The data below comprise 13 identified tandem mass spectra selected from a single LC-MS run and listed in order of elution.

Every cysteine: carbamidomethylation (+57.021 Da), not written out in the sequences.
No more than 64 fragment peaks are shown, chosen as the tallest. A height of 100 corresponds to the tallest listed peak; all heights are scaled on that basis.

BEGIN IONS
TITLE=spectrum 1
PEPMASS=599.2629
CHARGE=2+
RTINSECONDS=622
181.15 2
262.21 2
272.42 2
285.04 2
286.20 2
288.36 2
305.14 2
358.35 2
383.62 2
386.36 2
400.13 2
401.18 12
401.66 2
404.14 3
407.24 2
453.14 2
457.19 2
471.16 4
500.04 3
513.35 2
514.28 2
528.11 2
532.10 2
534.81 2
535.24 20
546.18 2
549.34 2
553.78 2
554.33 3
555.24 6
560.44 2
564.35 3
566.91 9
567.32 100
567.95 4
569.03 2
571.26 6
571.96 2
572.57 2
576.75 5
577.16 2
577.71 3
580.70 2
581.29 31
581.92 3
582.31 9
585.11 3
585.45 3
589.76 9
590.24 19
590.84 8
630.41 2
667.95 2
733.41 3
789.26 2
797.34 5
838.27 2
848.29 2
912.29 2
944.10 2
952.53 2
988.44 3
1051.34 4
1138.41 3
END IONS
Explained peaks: 797.34 [y7]; 401.18 [b3]; 585.11 [b5]; 1051.34 [b9]; 567.32 [b5-H2O]; 590.24 [prec-H2O(2+)]
Best candidate: REDLAGM(+15.99)M(+15.99)DK
How sure: 98%
Modified residues: oxidation on M7 and oxidation on M8
Mass error: -4.4 ppm
Measured neutral mass: 1196.511 Da
Order not fixed by the main ion series: R1-D3, L4-A5, G6-D9

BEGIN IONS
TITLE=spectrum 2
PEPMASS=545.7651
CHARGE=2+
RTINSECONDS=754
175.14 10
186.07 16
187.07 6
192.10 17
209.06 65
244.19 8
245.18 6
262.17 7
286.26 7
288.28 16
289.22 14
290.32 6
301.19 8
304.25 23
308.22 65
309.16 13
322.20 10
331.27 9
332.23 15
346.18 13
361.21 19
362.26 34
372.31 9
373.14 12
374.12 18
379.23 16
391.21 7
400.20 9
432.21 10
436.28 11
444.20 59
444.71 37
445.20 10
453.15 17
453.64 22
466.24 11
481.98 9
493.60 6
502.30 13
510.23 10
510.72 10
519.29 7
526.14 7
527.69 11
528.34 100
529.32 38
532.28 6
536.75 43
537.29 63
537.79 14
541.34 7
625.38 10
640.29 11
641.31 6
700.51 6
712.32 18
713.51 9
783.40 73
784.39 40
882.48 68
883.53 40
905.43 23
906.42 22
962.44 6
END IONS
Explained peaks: 175.14 [y1]; 304.25 [y2]; 391.21 [y3]; 625.38 [y5]; 712.32 [y6]; 783.40 [y7]; 882.48 [y8]; 510.23 [y9(2+)]; 209.06 [b2]; 308.22 [b3]; 379.23 [b4]; 466.24 [b5]; 700.51 [b7]; 286.26 [y2-H2O]; 361.21 [b4-H2O]; 519.29 [b6-H2O]; 536.75 [prec-H2O(2+)]; 713.51 [y6 M+1]; 784.39 [y7 M+1]; 883.53 [y8 M+1]
Best candidate: AHVASAYSER
How sure: 99%
Modified residues: none
Mass error: -4.3 ppm
Measured neutral mass: 1089.516 Da
Order not fixed by the main ion series: A6-Y7

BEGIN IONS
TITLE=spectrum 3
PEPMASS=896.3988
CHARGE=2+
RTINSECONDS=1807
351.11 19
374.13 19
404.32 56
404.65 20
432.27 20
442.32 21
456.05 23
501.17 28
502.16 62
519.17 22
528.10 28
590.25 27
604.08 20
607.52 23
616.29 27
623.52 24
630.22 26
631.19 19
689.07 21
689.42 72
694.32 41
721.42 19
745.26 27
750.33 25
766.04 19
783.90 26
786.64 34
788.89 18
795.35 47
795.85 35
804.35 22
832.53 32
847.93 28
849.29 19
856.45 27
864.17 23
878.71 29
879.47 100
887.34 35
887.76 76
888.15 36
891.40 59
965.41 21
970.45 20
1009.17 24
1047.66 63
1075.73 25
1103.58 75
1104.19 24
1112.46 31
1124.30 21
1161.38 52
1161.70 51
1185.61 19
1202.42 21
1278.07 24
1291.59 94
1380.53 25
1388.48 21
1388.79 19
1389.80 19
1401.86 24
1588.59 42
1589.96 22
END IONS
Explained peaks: 404.32 [y4]; 519.17 [y5]; 590.25 [y6]; 689.42 [y7]; 804.35 [y8]; 891.40 [y9]; 1047.66 [y11]; 1161.38 [y12]; 1589.96 [y16]; 795.85 [y16(2+)]; 374.13 [b4]; 502.16 [b5]; 745.26 [b7]; 1103.58 [b11]; 1202.42 [b12]; 1388.48 [b14]; 1588.59 [b16]; 970.45 [b10-H2O]; 1185.61 [b12-NH3]; 887.76 [prec-H2O(2+)]
Best candidate: SDGNKENGVSDVADAEGK
How sure: 99%
Modified residues: none
Mass error: -4.9 ppm
Measured neutral mass: 1790.783 Da
Order not fixed by the main ion series: S1-D2, G3-N4, G8-V9, A15-E16, G17-K18

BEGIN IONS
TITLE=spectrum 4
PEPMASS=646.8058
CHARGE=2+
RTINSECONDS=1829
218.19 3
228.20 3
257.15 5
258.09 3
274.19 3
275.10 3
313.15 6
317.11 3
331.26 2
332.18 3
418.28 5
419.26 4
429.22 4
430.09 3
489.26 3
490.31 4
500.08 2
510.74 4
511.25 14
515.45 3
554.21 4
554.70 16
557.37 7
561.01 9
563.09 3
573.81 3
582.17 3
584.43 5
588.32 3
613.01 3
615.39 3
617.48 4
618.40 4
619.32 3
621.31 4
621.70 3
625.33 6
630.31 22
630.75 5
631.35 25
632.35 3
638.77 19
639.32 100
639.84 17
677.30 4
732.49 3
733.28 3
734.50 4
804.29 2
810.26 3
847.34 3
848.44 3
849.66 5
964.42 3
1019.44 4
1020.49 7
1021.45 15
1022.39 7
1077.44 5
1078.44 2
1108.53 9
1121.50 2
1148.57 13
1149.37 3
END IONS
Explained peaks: 218.19 [y2]; 489.26 [y5]; 617.48 [y6]; 732.49 [y7]; 1019.44 [y10]; 274.19 [b2]; 561.01 [b5]; 804.29 [b7]; 638.77 [prec-NH3(2+)]
Best candidate: WSGDDDKASLAK
How sure: 90%
Modified residues: none
Mass error: -5.7 ppm
Measured neutral mass: 1291.597 Da
Order not fixed by the main ion series: W1-S2, G3-D5, A8-L10, A11-K12

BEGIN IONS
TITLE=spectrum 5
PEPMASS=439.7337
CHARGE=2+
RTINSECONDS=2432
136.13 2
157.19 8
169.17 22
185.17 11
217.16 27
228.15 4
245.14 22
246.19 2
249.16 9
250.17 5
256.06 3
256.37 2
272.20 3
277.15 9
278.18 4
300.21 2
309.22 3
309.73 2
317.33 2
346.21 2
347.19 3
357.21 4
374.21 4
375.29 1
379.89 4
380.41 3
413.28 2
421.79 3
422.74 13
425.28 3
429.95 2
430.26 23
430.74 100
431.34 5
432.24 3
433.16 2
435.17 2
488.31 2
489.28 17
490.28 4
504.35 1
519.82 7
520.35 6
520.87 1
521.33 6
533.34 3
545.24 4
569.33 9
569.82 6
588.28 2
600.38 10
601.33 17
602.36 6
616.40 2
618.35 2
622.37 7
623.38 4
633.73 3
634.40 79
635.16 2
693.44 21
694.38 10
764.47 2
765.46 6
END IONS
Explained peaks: 533.34 [y5]; 634.40 [y6]; 765.46 [y7]; 245.14 [b2]; 346.21 [b3]; 300.21 [y3-NH3]; 601.33 [b6-H2O]; 217.16 [a2]; 430.74 [prec-H2O(2+)]; 602.36 [b6-H2O M+1]
Best candidate: LMTTDGLK
How sure: 98%
Modified residues: none
Mass error: -5.8 ppm
Measured neutral mass: 877.453 Da
Order not fixed by the main ion series: T4-K8

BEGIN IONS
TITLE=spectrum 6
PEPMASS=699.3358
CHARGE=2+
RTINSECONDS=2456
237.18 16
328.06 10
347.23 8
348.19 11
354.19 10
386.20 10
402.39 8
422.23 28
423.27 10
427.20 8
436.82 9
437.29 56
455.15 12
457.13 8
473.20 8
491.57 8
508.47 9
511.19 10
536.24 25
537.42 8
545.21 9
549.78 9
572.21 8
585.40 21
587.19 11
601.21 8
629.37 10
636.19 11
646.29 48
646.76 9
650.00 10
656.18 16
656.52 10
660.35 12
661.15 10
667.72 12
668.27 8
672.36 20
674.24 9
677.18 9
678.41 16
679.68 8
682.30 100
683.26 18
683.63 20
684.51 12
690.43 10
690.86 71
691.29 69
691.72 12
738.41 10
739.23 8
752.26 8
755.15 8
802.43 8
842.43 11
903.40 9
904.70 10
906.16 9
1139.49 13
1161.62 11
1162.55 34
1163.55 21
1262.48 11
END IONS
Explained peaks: 660.35 [y6]; 802.43 [y8]; 903.40 [y9]; 1161.62 [y11]; 237.18 [b2]; 738.41 [b7]; 545.21 [y5-H2O]; 348.19 [b3-H2O]; 690.43 [prec-H2O(2+)]; 691.29 [prec-NH3(2+)]
Best candidate: HVEETAAPDGMLK
How sure: 90%
Modified residues: none
Mass error: -6.2 ppm
Measured neutral mass: 1396.657 Da
Order not fixed by the main ion series: H1-V2, P8-K13

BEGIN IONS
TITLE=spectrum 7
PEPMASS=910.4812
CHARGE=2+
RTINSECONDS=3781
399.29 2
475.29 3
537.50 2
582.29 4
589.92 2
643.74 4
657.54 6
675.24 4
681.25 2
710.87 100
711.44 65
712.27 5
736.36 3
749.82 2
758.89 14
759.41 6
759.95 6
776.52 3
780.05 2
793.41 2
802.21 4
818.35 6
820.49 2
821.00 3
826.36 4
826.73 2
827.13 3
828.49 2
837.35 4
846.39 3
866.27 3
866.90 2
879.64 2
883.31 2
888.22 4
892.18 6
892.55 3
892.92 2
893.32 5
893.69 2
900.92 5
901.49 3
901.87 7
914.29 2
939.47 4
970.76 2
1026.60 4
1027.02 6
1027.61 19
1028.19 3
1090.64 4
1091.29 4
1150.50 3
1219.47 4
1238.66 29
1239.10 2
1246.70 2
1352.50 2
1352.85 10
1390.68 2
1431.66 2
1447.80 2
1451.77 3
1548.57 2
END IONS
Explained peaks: 475.29 [y4]; 939.47 [y8]; 1238.66 [y11]; 1352.85 [y12]; 1451.77 [y13]; 582.29 [b6]; 1246.70 [b12]
Best candidate: AIAIVNPTTHEVVNADR
How sure: 90%
Modified residues: none
Mass error: -6.0 ppm
Measured neutral mass: 1818.948 Da
Order not fixed by the main ion series: A1-I4, P7-T9, H10-V12, N14-R17

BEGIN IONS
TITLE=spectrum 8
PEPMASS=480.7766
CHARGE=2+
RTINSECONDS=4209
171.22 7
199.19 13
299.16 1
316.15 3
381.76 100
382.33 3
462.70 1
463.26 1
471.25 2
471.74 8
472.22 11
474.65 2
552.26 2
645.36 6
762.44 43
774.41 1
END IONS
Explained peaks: 762.44 [y6]; 381.76 [y6(2+)]; 199.19 [b2]; 171.22 [a2]; 471.74 [prec-H2O(2+)]
Best candidate: VVPLFETR
How sure: 90%
Modified residues: none
Mass error: -5.6 ppm
Measured neutral mass: 959.539 Da
Order not fixed by the main ion series: P3-R8

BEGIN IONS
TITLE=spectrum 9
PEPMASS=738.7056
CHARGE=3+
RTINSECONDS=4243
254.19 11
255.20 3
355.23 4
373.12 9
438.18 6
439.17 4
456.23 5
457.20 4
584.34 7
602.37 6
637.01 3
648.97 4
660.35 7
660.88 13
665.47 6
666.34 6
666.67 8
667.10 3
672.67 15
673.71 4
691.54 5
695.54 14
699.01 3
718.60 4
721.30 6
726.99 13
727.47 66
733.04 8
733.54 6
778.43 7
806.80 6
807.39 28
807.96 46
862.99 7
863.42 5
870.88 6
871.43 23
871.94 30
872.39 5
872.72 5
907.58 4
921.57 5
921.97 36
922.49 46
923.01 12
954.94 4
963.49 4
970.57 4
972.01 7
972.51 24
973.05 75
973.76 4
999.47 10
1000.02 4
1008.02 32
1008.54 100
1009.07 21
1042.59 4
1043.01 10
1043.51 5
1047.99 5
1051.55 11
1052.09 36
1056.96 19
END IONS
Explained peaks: 691.54 [y6]; 778.43 [y14(2+)]; 807.39 [y15(2+)]; 871.43 [y16(2+)]; 921.57 [y17(2+)]; 972.01 [y18(2+)]; 373.12 [b4]; 602.37 [b6]; 254.19 [b3-H2O]; 355.23 [b4-H2O]; 456.23 [b5-H2O]; 584.34 [b6-H2O]; 733.04 [prec-H2O(3+)]
Best candidate: LSATTQGTTLAAEYDTDSKLK
How sure: 90%
Modified residues: none
Mass error: -5.1 ppm
Measured neutral mass: 2213.095 Da
Order not fixed by the main ion series: L1-A3, T8-D15, T16-K21

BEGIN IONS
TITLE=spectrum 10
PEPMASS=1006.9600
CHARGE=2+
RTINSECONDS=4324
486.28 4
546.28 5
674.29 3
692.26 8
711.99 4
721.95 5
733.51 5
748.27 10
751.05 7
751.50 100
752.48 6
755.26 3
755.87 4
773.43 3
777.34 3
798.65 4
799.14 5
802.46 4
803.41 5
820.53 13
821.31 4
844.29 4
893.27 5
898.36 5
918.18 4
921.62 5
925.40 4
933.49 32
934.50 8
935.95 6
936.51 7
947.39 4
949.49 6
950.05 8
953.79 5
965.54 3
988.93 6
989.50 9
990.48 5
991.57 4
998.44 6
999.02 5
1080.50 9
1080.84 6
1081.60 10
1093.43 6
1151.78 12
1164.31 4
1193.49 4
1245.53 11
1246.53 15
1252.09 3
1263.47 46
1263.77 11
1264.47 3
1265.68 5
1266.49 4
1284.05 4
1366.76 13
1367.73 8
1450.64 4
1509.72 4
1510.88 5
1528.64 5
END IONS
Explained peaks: 692.26 [y5]; 820.53 [y6]; 1151.78 [y9]; 1265.68 [y10]; 1366.76 [y11]; 748.27 [b7]; 1193.49 [b11]; 1450.64 [b13]; 546.28 [y4-NH3]; 802.46 [y6-H2O]; 803.41 [y6-NH3]; 844.29 [b8-H2O]; 933.49 [y7 or b9]; 1080.50 [b10 or y8]; 1266.49 [y10 M+1]; 1367.73 [y11 M+1]
Best candidate: DLSSDETNAFLQEQCKK
How sure: 99%
Modified residues: only the fixed ones
Mass error: -5.1 ppm
Measured neutral mass: 2011.905 Da
Order not fixed by the main ion series: D1-E6, A9-L11, Q14-K17

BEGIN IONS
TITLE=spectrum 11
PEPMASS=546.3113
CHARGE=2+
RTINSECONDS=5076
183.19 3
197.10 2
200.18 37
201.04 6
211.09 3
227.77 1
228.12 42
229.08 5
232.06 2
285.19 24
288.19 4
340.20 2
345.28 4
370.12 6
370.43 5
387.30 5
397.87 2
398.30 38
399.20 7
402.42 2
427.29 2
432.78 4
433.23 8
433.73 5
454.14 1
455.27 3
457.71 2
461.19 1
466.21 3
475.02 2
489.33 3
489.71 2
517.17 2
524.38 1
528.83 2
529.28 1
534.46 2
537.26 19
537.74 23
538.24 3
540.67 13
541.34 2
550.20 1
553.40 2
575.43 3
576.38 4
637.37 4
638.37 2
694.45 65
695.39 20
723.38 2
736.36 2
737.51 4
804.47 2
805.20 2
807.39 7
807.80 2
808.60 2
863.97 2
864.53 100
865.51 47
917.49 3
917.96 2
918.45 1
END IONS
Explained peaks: 288.19 [y2]; 387.30 [y3]; 637.37 [y5]; 694.45 [y6]; 864.53 [y8]; 432.78 [y8(2+)]; 489.33 [y9(2+)]; 228.12 [b2]; 285.19 [b3]; 398.30 [b4]; 455.27 [b5]; 804.47 [b8]; 917.49 [b9]; 211.09 [b2-NH3]; 200.18 [a2]; 537.26 [prec-H2O(2+)]; 399.20 [b4 M+1]; 638.37 [y5 M+1]; 695.39 [y6 M+1]; 865.51 [y8 M+1]
Best candidate: NIGIGSYVLR
How sure: 99%
Modified residues: none
Mass error: -5.0 ppm
Measured neutral mass: 1090.608 Da
Order not fixed by the main ion series: S6-Y7

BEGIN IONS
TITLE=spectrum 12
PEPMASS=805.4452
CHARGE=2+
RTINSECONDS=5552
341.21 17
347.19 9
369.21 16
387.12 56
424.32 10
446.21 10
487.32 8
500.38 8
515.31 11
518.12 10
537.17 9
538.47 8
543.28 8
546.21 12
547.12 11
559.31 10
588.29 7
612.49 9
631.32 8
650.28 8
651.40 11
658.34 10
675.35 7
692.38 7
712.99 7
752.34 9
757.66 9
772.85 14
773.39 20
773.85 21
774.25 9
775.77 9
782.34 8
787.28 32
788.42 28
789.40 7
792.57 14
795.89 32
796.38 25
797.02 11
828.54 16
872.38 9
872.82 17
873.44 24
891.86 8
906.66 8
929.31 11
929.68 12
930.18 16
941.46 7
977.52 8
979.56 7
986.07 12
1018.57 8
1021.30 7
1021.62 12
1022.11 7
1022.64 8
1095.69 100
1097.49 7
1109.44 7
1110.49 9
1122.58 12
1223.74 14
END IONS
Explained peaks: 347.19 [y3]; 446.21 [y4]; 559.31 [y5]; 658.34 [y6]; 757.66 [y7]; 828.54 [y8]; 941.46 [y9]; 1095.69 [y11]; 1223.74 [y12]; 387.12 [b4]; 515.31 [b5]; 782.34 [b8]; 369.21 [b4-H2O]; 651.40 [b7-H2O]; 487.32 [a5]; 612.49 [b6 or y12(2+)]; 796.38 [prec-H2O(2+)]
Best candidate: ETGVQPGLAVVLVGDR
How sure: 99%
Modified residues: none
Mass error: -4.8 ppm
Measured neutral mass: 1608.876 Da
Order not fixed by the main ion series: E1-V4, P6-G7, G14-R16

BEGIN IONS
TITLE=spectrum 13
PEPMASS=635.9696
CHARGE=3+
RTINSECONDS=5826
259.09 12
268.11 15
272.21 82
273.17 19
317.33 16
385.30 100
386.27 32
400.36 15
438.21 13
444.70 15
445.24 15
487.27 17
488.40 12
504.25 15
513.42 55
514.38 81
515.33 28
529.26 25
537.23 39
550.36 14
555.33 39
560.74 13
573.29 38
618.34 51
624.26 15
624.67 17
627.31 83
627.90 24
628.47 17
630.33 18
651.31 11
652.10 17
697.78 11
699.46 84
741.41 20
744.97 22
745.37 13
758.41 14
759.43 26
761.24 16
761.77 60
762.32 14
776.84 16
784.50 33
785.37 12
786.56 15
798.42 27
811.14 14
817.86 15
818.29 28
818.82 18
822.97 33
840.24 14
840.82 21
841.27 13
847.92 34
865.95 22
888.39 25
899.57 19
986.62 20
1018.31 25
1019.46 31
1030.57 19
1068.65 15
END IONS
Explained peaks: 272.21 [y2]; 385.30 [y3]; 514.38 [y4]; 627.31 [y5]; 888.39 [y7]; 1018.31 [b11]; 761.77 [b15(2+)]; 817.86 [b16(2+)]; 630.33 [prec-H2O(3+)]; 386.27 [y3 M+1]; 515.33 [y4 M+1]
Best candidate: SAGALTADEMATCLELPR
How sure: 90%
Modified residues: only the fixed ones
Mass error: -5.4 ppm
Measured neutral mass: 1904.887 Da
Order not fixed by the main ion series: S1-A11, T12-C13, P17-R18

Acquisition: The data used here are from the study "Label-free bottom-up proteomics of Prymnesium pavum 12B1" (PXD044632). This sample is of Prymnesium parvum origin. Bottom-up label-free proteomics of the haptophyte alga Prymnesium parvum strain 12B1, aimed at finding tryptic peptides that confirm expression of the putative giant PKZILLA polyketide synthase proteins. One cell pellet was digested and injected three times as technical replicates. Enzymatic digestion was performed using trypsin. Peptides were fragmented with CID and the spectra were recorded on Orbitrap Fusion. Fragment tolerance: 0.5 m/z.